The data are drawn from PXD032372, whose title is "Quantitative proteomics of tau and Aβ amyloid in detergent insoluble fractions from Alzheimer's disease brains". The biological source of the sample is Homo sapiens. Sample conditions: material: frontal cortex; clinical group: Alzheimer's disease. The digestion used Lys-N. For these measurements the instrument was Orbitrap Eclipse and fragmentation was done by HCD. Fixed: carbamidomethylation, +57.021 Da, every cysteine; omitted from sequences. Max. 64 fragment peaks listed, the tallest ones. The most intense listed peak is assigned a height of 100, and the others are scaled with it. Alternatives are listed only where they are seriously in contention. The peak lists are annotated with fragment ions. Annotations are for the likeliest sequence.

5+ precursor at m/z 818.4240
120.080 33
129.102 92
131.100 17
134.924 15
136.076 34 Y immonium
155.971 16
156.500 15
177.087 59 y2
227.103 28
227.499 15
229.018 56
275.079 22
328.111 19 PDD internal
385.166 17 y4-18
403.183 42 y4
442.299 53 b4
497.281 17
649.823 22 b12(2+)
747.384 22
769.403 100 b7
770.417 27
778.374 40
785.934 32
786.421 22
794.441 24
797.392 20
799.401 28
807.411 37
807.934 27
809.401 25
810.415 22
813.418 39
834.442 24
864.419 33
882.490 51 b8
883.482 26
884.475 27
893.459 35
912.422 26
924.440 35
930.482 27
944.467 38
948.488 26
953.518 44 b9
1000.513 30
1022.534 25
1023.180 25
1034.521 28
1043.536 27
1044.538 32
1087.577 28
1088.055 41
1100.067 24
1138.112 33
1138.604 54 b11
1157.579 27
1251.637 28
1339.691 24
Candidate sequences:
1. KLTVPDDIAANCIYLNIPNKGHVLLHRTPEEYPESA	0.60